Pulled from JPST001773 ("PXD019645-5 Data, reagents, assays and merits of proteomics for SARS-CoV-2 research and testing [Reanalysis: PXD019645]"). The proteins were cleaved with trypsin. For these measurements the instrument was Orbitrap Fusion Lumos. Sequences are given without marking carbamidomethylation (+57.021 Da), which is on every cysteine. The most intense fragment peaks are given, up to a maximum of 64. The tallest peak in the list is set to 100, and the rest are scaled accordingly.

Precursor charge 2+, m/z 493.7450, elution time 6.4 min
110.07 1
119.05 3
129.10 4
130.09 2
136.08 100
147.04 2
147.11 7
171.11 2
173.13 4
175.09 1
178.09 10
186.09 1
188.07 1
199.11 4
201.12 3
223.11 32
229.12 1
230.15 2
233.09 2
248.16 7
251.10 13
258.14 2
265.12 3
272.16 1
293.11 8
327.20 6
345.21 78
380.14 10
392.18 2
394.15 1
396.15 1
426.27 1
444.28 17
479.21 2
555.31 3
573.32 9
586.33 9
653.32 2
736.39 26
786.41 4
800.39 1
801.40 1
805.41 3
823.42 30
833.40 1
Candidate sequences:
1) YSYEVPTK (very high)
Error: -0.2 ppm
Bonds covered: 7 of 7
Peak labels:
110.07 1 n/a
119.05 3 n/a
129.10 4 y1-H2O
130.09 2 y1-NH3
136.08 100 Y immonium
147.04 2 n/a
147.11 7 y1
171.11 2 int PT-CO
173.13 4 n/a
175.09 1 n/a
178.09 10 n/a
186.09 1 n/a
188.07 1 n/a
199.11 4 int PT
201.12 3 int EV-CO
223.11 32 a2
229.12 1 int EV
230.15 2 y2-H2O
233.09 2 b2-H2O
248.16 7 y2
251.10 13 b2
258.14 2 n/a
265.12 3 int YE-CO
272.16 1 n/a
293.11 8 int YE
327.20 6 y3-H2O
345.21 78 y3
380.14 10 int SYE
392.18 2 int YEV
394.15 1 n/a
396.15 1 b3-H2O
426.27 1 y4-H2O
444.28 17 y4
479.21 2 int SYEV
555.31 3 y5-H2O
573.32 9 y5
586.33 9 n/a
653.32 2 n/a
736.39 26 y6
786.41 4 n/a
800.39 1 n/a
801.40 1 n/a
805.41 3 y7-H2O
823.42 30 y7
833.40 1 n/a